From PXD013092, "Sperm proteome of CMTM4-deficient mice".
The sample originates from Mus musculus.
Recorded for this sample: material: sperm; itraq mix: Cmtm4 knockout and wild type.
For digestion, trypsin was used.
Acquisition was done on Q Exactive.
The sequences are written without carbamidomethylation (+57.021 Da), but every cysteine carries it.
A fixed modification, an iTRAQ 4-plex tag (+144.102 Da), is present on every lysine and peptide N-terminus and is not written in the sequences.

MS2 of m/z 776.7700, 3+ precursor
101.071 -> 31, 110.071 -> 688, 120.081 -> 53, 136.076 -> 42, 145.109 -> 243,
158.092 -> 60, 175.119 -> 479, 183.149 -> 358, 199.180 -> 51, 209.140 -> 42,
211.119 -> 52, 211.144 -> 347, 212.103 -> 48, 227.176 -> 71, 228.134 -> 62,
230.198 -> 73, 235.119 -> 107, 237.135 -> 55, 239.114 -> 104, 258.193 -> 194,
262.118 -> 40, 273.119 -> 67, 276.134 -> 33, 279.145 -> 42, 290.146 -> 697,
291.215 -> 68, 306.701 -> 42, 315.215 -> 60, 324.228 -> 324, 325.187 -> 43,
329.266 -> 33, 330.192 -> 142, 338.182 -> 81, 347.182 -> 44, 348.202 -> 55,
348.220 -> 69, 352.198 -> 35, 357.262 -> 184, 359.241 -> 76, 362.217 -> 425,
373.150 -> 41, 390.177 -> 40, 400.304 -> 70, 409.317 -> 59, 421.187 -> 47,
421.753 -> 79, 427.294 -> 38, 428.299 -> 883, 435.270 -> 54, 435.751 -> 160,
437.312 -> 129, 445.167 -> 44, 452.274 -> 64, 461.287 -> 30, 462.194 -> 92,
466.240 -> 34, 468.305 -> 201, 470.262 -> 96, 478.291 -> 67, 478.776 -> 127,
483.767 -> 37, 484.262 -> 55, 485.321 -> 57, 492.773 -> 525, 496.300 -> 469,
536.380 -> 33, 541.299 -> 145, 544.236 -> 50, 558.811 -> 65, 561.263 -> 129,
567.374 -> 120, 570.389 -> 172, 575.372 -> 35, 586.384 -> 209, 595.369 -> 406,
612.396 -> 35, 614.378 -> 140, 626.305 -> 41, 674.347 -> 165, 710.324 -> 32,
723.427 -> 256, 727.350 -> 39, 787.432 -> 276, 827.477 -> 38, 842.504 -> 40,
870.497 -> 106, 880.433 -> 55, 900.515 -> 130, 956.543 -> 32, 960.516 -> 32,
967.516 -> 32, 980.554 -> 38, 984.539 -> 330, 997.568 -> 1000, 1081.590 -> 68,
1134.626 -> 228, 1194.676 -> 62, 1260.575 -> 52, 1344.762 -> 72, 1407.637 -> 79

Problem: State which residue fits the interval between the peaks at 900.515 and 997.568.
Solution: The difference is 97.053, which corresponds to proline (P), residue mass 97.053.

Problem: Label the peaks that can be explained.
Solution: 101.07: Imm-Q, 110.07: Imm-H, 120.08: Imm-F, 145.11: intact tag, 158.09: y1-NH3, 175.12: y1, 183.15: int PI-CO, 199.18: int II-CO, 209.14: int HV-CO, 211.12: int TH-CO, 211.14: int PI, 212.10: int NP, 227.18: int II, 228.13: int VQ, 230.20: a1, 235.12: int HP, 237.14: int HV, 239.11: int TH, 258.19: b1, 262.12: int FN, 273.12: y2-NH3, 276.13: int QF, 290.15: y2, 324.23: int PII, 325.19: int NPI, 338.18: int THV, 348.20: int PIH, 359.24: b2, 362.22: b5++, 390.18: int QFN, 435.75: b6++, 437.31: int PIII, 445.17: y4-NH3, 461.29: int IHPI, 462.19: y4, 466.24: int THVQ, 468.31: a3, 478.29: b3-H2O, 483.77: b7-H2O++, 484.26: b7-NH3++, 492.77: b7++, 496.30: b3, 536.38: int PIIIV, 541.30: b8++, 544.24: y5-NH3, 558.81: y10-H2O++, 561.26: y5, 567.37: a4, 595.37: b4, 674.35: y6, 723.43: b5, 787.43: y7, 842.50: a6, 870.50: b6, 900.52: y8, 956.54: a7, 967.52: b7-NH3, 984.54: b7, 997.57: y9, 1081.59: b8, 1134.63: y10, 1194.68: b9, 1344.76: y12

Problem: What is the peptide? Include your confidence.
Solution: ITHVQFNPIHPIIIVGDDR
Confidence: almost certain
Lower-ranked matches: nothing close

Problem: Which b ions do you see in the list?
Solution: b1, b2, b3, b4, b5, b6, b7, b8 and b9.

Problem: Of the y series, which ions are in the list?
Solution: y1, y2, y4, y5, y6, y7, y8, y9, y10 and y12.